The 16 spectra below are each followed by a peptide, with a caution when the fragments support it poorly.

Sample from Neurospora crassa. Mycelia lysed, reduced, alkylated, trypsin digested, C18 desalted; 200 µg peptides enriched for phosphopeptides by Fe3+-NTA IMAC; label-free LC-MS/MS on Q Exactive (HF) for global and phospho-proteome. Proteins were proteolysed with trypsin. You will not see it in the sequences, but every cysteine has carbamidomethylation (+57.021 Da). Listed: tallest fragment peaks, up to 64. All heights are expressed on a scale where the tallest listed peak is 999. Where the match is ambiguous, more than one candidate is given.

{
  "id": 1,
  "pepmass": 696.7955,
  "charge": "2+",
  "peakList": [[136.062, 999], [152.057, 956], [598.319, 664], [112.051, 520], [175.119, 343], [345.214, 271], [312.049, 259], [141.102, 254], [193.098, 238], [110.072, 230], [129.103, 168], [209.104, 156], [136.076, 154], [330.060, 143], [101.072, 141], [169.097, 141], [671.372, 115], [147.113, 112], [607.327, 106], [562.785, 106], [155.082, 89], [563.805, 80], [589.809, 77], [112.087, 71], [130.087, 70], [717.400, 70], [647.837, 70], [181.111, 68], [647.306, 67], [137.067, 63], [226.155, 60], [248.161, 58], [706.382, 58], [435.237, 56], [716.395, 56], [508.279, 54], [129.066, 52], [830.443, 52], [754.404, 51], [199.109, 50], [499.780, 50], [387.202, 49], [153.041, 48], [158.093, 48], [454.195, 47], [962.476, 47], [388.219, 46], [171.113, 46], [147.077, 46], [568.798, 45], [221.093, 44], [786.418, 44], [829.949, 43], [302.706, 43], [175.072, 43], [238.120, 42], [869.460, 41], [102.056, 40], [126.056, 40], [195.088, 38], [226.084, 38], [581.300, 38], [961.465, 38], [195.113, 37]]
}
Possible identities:
* GYQGNS[Phospho]PTYPTK [fairly high, 90%]
Fragment assignments: 101.07: imm. Q, 129.10: y1-H2O, 130.09: y1-NH3, 136.08: imm. Y, 147.11: y1, 193.10: a2, 221.09: b2, 248.16: y2, 345.21: y3, 508.28: y4, 706.38: y6

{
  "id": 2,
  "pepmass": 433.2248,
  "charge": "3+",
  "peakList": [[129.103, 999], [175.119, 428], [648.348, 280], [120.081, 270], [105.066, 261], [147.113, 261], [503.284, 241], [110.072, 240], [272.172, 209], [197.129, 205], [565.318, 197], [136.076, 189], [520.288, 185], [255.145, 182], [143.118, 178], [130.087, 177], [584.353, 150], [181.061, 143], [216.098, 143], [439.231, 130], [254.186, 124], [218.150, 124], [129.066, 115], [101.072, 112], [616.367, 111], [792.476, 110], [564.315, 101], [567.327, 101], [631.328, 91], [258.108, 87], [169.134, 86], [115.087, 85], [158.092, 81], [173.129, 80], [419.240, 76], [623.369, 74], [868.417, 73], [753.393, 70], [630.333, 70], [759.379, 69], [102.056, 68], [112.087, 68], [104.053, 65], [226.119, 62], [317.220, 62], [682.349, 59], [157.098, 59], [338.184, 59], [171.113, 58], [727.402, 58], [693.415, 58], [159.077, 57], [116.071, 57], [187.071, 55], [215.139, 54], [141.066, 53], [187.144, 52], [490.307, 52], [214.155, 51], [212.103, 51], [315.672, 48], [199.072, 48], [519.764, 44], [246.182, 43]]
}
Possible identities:
* KMGLDADKTYR [high, 99%]
Fragment assignments: 104.05: imm. M, 112.09: imm. R-NH3, 136.08: imm. Y, 158.09: y1-NH3, 175.12: y1, 338.18: y2, 439.23: y3, 519.76: y9(2+), 567.33: y4, 682.35: y5, 753.39: y6, 868.42: y7

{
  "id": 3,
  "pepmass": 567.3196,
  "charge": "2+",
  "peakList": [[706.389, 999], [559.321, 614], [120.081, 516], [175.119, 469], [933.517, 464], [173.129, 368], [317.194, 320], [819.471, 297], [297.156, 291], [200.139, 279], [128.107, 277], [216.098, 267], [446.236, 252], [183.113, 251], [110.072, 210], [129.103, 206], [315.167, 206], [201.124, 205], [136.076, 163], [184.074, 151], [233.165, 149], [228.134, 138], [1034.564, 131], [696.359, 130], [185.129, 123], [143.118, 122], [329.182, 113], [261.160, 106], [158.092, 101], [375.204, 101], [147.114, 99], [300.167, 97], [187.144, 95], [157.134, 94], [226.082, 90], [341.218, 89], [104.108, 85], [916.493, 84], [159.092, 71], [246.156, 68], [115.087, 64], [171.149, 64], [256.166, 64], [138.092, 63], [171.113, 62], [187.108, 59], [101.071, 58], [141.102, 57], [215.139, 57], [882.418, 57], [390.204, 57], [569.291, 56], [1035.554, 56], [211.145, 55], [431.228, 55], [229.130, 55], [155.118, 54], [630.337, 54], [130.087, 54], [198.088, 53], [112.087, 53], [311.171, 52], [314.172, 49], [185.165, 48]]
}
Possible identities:
* VTNLFLEAAR [high, 99%]
Fragment assignments: 112.09: imm. R-NH3, 120.08: imm. F, 158.09: y1-NH3, 173.13: a2, 175.12: y1, 183.11: b2-H2O, 198.09: internal-TN-H2O, 200.14: internal-NL-CO, 201.12: b2, 216.10: internal-TN, 228.13: internal-NL, 229.13: y2-NH3, 233.17: internal-LF-CO, 246.16: y2, 261.16: internal-LF, 297.16: b3-H2O, 300.17: y3-NH3, 311.17: internal-TNL-H2O, 314.17: internal-LEA, 315.17: b3, 317.19: y3, 329.18: internal-TNL, 375.20: internal-NLF, 390.20: internal-FLE, 446.24: y4, 559.32: y5, 706.39: y6, 819.47: y7, 916.49: y8-NH3, 933.52: y8, 1034.56: y9

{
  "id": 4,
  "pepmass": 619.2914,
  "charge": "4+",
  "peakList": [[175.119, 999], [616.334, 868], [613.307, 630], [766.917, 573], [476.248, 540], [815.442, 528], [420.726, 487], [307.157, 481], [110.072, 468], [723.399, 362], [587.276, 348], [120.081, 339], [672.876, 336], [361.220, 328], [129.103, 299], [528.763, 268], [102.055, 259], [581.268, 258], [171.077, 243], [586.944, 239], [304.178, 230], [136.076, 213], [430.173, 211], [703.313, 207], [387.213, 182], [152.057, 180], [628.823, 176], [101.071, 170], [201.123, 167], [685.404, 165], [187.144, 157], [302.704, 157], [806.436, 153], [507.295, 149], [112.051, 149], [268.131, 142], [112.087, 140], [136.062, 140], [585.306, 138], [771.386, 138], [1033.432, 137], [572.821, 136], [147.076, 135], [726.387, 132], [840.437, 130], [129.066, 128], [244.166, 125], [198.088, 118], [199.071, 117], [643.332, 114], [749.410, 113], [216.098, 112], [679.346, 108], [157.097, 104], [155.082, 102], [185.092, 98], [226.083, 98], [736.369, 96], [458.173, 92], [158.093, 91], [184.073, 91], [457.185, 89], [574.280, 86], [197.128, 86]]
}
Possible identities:
* QNSY[Phospho]GNTPSTISMTARPTPSKR [low, 50%]
* QNS[Phospho]YGNTPSTISMTARPTPSKR [very low, 30%]
* QNSYGNT[Phospho]PSTISMTARPTPSKR [very low, 10%]
These differ only in where the modification sits.
Fragment assignments (top candidate): 101.07: a1, 112.09: imm. R-NH3, 136.08: imm. Y, 158.09: y1-NH3, 175.12: y1, 226.08: b2-NH3, 507.30: y9(2+), 572.82: y10(2+), 587.28: y21(4+), 616.33: y11(2+), 672.88: y12(2+), 685.40: y6, 723.40: y13(2+), 766.92: y14(2+), 806.44: y15-H2O(2+), 815.44: y15(2+)

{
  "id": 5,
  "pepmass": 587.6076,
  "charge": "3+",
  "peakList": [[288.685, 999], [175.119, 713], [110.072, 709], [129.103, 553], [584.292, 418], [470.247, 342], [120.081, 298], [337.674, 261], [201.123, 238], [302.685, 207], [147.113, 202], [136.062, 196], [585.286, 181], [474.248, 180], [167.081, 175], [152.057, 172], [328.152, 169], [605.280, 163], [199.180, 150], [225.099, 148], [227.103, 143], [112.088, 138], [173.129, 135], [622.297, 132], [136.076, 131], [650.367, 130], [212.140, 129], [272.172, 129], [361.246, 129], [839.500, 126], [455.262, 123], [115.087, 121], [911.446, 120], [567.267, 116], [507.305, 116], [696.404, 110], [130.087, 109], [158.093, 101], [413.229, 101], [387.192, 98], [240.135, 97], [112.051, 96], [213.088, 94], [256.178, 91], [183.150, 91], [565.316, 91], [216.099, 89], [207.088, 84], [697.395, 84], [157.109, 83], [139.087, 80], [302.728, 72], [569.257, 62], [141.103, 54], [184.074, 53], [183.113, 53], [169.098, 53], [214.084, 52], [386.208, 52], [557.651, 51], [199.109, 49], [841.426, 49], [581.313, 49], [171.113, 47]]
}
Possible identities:
* TNSHS[Phospho]LLSGSLNGTHR [very low, 35%]
* TNS[Phospho]HSLLSGSLNGTHR [very low, 30%]
* TNSHSLLS[Phospho]GSLNGTHR [very low, 25%]
* another sequence or form [very low, 10%]
These differ only in where the modification sits.
Fragment assignments (top candidate): 110.07: imm. H, 112.09: imm. R-NH3, 157.11: y1-H2O, 158.09: y1-NH3, 175.12: y1, 216.10: b2, 413.23: y3, 470.25: y4, 567.27: y5-NH3, 584.29: y5, 622.30: b6-H3PO4, 841.43: y8, 911.45: y9-NH3

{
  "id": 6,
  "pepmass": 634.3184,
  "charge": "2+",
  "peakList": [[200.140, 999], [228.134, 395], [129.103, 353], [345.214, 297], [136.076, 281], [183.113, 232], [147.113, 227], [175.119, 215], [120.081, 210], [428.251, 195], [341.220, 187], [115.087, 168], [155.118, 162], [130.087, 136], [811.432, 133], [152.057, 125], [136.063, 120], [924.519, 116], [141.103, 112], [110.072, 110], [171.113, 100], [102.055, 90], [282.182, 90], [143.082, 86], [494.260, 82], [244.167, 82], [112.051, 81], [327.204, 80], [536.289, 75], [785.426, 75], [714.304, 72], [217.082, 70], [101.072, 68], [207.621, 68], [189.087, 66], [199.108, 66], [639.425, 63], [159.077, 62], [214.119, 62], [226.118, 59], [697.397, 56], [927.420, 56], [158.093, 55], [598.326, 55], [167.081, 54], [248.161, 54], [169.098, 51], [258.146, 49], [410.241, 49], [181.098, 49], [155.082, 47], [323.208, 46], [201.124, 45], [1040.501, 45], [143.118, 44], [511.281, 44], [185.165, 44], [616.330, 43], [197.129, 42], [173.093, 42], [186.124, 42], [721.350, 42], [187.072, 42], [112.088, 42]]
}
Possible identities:
* NLLNVSTT[Phospho]PTK [fairly high, 85%]
* NLLNVS[Phospho]TTPTK [very low, 10%]
These differ only in where the modification sits.
Fragment assignments (top candidate): 129.10: y1-H2O, 130.09: y1-NH3, 147.11: y1, 200.14: a2, 228.13: b2, 248.16: y2, 323.21: b3-H2O, 327.20: y3-H2O, 341.22: b3, 345.21: y3, 428.25: y4-H3PO4, 616.33: y6-H3PO4, 714.30: y6, 927.42: y8, 1040.50: y9

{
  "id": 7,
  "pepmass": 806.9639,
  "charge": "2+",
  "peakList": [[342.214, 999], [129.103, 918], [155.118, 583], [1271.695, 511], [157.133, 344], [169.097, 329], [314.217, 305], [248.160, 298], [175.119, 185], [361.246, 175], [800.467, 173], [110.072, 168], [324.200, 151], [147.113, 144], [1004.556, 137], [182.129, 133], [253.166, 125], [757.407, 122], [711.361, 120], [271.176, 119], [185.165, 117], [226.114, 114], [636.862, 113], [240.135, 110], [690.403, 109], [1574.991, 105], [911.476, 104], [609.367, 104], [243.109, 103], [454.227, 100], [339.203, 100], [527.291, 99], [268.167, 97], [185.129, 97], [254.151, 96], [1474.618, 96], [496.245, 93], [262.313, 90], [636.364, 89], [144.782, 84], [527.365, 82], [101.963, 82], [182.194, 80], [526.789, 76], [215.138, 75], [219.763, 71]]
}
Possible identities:
* KAAAPAVADKETVLTK [high, 99%]
Fragment assignments: 129.10: y1-H2O, 147.11: y1, 182.13: b2-H2O, 240.14: internal-AAP, 248.16: y2, 253.17: b3-H2O, 254.15: b3-NH3, 268.17: internal-PAV, 271.18: b3, 314.22: a4, 324.20: b4-H2O, 339.20: internal-APAV, 342.21: b4, 361.25: y3, 454.23: internal-PAVAD, 526.79: b11(2+), 527.29: b11(2+) isotope, 609.37: b7, 636.36: y12(2+), 636.86: y12(2+) isotope, 690.40: y6, 1004.56: y9

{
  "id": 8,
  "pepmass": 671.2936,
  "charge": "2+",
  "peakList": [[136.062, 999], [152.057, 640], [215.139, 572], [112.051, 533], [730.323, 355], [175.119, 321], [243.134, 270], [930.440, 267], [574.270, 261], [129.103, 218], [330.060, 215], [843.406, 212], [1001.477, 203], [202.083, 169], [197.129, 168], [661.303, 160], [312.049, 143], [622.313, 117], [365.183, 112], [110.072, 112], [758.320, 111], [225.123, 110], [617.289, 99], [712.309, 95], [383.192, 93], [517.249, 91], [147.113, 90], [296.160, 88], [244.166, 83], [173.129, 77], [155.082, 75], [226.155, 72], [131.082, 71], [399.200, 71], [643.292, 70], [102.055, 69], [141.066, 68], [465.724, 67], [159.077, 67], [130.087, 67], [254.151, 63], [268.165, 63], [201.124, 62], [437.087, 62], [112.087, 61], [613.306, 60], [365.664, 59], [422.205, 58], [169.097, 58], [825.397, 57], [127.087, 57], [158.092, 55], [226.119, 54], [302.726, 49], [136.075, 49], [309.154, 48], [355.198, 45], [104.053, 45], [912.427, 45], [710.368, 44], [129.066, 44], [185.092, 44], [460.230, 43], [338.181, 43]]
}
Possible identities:
* ELASLS[Phospho]SGGGNNR [fairly high, 95%]
Fragment assignments: 102.06: a1, 112.09: imm. R-NH3, 158.09: y1-NH3, 175.12: y1, 202.08: internal-SGG, 215.14: a2, 225.12: b2-H2O, 243.13: b2, 296.16: b3-H2O, 365.66: y8-H3PO4(2+), 383.19: b4-H2O, 422.21: y9-H3PO4(2+), 460.23: y4, 465.72: y10-H3PO4(2+), 517.25: y5, 574.27: y6, 643.29: y7-H2O, 661.30: y7, 730.32: y8-H3PO4, 843.41: y9-H3PO4, 930.44: y10-H3PO4, 1001.48: y11-H3PO4

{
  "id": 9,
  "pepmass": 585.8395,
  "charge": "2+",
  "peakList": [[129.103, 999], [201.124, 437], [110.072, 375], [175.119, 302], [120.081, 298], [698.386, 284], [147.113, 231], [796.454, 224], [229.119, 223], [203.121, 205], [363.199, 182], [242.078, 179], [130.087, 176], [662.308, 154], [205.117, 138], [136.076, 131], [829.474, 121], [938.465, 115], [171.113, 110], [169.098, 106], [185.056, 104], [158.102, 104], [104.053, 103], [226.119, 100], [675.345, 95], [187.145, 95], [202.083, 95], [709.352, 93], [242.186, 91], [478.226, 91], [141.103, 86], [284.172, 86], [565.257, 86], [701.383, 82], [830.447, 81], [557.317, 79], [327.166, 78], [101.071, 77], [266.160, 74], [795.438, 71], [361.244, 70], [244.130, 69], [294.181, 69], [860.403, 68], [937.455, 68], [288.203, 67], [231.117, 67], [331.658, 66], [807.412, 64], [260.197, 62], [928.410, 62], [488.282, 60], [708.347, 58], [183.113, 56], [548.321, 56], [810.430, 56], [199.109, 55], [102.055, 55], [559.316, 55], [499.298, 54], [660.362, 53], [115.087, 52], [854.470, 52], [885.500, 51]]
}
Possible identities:
* DLIKDPQTLK [high, 99%]
Fragment assignments: 101.07: imm. Q, 129.10: y1-H2O, 130.09: y1-NH3, 147.11: y1, 201.12: a2, 229.12: b2, 242.19: y2-H2O, 260.20: y2, 361.24: y3, 701.38: y6, 810.43: b7, 829.47: y7

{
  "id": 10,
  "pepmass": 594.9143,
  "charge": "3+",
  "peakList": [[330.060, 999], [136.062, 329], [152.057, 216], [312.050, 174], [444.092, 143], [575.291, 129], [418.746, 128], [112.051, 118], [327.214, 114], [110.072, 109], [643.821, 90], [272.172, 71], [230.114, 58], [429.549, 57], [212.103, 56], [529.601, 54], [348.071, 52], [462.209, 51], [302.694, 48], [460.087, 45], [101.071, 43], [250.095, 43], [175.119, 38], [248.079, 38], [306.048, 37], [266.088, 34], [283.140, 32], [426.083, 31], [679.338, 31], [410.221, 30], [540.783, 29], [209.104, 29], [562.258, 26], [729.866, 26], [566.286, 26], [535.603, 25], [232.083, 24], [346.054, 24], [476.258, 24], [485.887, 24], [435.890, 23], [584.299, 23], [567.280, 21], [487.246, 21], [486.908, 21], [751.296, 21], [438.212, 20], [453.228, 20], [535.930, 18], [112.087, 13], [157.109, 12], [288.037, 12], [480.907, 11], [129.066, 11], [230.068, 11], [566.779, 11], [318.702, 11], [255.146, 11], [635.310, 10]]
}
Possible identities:
* GAT[Phospho]AHSEDGGS[Phospho]PKRPR [low, 60%]
* GATAHS[Phospho]EDGGS[Phospho]PKRPR [very low, 35%]
These differ only in where the modification sits.
Fragment assignments (top candidate): 101.07: a2, 110.07: imm. H, 112.09: imm. R-NH3, 129.07: b2, 157.11: y1-H2O, 175.12: y1, 212.10: b3-H3PO4, 255.15: y2-NH3, 272.17: y2, 283.14: b4-H3PO4, 318.70: y5-NH3(2+), 327.21: y5(2+), 418.75: y8-H3PO4(2+), 476.26: y9-H3PO4(2+), 540.78: y10-H3PO4(2+), 562.26: p-H3PO4(3+), 584.30: y11-H3PO4(2+), 751.30: b8-H3PO4

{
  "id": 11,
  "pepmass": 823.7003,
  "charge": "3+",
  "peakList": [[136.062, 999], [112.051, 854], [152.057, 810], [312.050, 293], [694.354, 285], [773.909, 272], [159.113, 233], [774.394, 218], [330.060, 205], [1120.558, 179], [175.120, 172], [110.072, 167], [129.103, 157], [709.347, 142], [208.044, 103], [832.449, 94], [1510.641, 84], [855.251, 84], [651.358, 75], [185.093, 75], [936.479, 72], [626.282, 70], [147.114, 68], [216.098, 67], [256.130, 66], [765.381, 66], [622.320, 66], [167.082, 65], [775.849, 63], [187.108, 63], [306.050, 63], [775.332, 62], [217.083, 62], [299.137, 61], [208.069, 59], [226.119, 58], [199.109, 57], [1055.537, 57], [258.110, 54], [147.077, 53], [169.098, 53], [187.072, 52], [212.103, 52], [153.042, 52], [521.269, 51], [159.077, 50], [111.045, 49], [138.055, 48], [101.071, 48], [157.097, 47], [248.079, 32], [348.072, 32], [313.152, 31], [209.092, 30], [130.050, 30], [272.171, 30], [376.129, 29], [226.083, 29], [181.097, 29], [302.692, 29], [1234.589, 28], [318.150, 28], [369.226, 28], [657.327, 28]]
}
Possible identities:
* SVS[Phospho]GSTTFHNHNPSNLSTSASTR [very low, 35%]
* S[Phospho]VSGSTTFHNHNPSNLSTSASTR [very low, 25%]
* SVSGS[Phospho]TTFHNHNPSNLSTSASTR [very low, 15%]
* SVSGSTT[Phospho]FHNHNPSNLSTSASTR [very low, 10%]
These differ only in where the modification sits.
Fragment assignments (top candidate): 110.07: imm. H, 159.11: a2, 169.10: b2-H2O, 175.12: y1, 187.11: b2, 256.13: b3-H3PO4, 313.15: b4-H3PO4, 521.27: y5, 622.32: y6, 626.28: b12-H3PO4(2+), 709.35: y7, 775.33: b15-H3PO4(2+), 936.48: y9, 1120.56: y11, 1234.59: y12

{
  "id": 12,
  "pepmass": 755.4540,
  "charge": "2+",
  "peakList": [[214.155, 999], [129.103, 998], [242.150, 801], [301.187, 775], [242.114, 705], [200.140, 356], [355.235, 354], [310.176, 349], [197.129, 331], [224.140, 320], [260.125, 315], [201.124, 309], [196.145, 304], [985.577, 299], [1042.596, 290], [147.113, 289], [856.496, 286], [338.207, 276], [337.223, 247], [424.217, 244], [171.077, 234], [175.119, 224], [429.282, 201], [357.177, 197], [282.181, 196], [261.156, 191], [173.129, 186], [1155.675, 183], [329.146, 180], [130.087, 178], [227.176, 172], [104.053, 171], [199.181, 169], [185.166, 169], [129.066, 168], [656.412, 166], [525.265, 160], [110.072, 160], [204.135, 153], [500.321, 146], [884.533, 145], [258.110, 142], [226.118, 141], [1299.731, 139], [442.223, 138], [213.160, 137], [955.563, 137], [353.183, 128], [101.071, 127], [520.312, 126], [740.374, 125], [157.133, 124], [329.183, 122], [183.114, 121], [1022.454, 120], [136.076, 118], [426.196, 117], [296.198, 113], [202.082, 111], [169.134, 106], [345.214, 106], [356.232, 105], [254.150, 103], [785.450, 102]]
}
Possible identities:
* QIILSVAEGVAKPGK [high, 99%]
Fragment assignments: 101.07: a1, 129.10: y1-H2O, 130.09: y1-NH3, 147.11: y1, 204.14: y2, 214.16: a2, 224.14: b2-H2O, 242.15: b2, 258.11: internal-AEG, 301.19: y3, 337.22: b3-H2O, 338.21: b3-NH3, 355.24: b3, 356.23: internal-GVAK, 357.18: internal-VAEG, 429.28: y4, 500.32: y5, 656.41: y7, 785.45: y8, 856.50: y9, 955.56: y10, 1042.60: y11, 1155.68: y12

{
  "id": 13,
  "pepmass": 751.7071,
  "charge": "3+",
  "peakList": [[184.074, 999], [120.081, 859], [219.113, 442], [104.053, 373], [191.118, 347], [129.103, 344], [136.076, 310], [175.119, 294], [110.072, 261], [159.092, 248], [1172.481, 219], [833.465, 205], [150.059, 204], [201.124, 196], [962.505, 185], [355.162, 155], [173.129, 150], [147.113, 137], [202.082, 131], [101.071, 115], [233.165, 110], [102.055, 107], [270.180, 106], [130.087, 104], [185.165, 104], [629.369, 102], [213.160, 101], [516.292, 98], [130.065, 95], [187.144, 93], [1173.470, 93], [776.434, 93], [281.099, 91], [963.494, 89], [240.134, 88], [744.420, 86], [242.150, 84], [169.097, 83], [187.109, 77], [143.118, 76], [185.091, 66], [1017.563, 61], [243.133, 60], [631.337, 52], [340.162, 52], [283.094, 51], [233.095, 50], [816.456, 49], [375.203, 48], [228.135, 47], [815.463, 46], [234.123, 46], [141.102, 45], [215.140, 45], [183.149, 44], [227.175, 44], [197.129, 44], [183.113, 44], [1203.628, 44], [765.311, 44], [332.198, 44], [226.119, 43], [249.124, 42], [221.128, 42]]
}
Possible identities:
* EGQPNQYFDLVEGFLNNIR [fairly high, 90%]
Fragment assignments: 101.07: imm. Q, 102.06: a1, 120.08: imm. F, 136.08: imm. Y, 175.12: y1, 340.16: internal-QPN, 375.20: internal-FLN, 516.29: y4, 629.37: y5, 776.43: y6, 833.47: y7, 962.51: y8

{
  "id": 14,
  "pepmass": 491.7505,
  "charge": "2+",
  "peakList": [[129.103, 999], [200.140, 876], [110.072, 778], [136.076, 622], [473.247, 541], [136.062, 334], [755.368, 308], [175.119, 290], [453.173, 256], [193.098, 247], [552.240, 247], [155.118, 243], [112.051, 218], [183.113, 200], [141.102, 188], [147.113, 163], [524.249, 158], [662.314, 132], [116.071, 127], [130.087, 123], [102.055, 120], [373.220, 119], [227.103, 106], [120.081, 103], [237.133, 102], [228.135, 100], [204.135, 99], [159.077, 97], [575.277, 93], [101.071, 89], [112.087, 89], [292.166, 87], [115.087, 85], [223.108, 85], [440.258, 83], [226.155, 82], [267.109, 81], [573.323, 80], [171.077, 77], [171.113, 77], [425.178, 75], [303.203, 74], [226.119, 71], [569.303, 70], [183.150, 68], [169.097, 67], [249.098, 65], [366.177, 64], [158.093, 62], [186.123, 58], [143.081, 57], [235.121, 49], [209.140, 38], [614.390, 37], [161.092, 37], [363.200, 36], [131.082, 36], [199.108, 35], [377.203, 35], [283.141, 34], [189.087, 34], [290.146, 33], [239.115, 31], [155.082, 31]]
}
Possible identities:
* NIGEEHVGK [high, 99%]
Fragment assignments: 102.06: imm. E, 110.07: imm. H, 129.10: y1-H2O, 130.09: y1-NH3, 147.11: y1, 186.12: y2-H2O, 200.14: a2, 204.14: y2, 228.14: b2, 303.20: y3, 366.18: internal-EHV, 440.26: y4, 453.17: internal-GEEH, 569.30: y5, 755.37: y7

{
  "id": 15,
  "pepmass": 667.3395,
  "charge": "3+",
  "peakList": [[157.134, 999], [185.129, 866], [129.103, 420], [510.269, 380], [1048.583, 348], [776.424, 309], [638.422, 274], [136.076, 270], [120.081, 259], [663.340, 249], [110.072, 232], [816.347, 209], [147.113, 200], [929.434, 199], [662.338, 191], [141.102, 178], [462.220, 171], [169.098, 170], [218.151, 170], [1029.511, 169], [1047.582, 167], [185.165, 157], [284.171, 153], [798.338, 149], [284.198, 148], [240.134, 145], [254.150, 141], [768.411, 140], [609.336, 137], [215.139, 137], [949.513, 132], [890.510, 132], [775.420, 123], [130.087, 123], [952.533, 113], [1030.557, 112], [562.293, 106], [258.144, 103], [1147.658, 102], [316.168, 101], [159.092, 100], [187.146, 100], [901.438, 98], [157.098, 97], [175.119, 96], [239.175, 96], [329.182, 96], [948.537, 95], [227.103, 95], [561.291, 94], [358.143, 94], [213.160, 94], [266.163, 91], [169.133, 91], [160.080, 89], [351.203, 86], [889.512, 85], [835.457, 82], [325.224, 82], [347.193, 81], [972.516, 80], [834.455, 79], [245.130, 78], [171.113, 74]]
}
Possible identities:
* DRNEEATLVSYIVPEHK [fairly high, 90%]
Fragment assignments: 110.07: imm. H, 129.10: y1-H2O, 130.09: y1-NH3, 136.08: imm. Y, 147.11: y1, 266.16: y2-H2O, 284.17: y2, 510.27: y4, 609.34: y5, 798.34: b7-H2O, 816.35: b7, 901.44: a8, 929.43: b8, 972.52: y8

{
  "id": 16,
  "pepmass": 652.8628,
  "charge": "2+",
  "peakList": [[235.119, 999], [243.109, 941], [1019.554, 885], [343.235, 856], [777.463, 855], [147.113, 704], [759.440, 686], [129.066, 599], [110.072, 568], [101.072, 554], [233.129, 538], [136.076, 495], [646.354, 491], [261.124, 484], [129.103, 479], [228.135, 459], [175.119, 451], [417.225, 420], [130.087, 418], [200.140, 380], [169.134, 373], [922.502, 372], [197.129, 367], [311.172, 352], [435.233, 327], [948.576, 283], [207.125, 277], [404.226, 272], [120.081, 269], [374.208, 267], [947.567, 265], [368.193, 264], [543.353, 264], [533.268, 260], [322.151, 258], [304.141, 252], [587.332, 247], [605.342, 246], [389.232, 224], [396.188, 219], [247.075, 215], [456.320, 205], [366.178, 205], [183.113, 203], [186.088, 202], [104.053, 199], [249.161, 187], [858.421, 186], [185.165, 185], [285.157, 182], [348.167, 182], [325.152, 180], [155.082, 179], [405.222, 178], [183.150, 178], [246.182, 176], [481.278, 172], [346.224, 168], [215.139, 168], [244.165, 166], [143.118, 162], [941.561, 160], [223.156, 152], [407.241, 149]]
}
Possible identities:
* ATIPYLIESAAR [high, 99%]
Fragment assignments: 136.08: imm. Y, 155.08: b2-H2O, 175.12: y1, 404.23: y4, 533.27: y5, 646.35: y6, 759.44: y7, 922.50: y8, 1019.55: y9